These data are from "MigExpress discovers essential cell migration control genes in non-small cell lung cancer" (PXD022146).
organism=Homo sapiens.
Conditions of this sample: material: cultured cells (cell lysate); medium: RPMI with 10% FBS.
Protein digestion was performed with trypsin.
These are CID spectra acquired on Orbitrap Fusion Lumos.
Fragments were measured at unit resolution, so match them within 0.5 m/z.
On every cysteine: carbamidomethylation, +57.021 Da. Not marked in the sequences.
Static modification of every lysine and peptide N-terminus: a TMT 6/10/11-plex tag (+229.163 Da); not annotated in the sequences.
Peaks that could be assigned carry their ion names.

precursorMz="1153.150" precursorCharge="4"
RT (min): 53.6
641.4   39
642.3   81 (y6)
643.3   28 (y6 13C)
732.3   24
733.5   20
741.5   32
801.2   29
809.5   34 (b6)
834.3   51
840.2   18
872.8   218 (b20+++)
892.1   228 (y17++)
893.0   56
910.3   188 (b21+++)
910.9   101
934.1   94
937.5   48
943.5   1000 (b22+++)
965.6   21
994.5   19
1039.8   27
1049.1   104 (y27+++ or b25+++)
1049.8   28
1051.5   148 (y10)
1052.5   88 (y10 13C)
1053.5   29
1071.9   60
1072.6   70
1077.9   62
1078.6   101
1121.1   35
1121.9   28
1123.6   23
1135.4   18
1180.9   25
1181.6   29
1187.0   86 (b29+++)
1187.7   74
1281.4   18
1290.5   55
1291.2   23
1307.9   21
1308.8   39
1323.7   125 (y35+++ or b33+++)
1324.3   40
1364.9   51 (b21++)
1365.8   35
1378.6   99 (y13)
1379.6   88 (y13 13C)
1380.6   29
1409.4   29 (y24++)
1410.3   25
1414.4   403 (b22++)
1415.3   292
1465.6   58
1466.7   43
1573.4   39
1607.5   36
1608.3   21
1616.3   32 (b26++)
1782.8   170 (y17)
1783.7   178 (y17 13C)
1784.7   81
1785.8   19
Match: GLQLPAPLLDSMVEVHNKVDLVPGYSPTEPNVVPVSALR [0.99]
Molecular formula: C203[13C]8H344N50[15N]2O60S | Calculated mass: 4608.5395 Da | Explained intensity: 62% | Cleavages seen: 8 of 38 | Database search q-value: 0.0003 | From protein: Putative GTP-binding protein 6 (GTPBP6, O43824) | Measured neutral mass: 4608.571 Da | Residues whose order the peaks leave open: G1-A6, P7-V15, H16-D20, P23-S26, P27-E29, P30-V33, P34-R39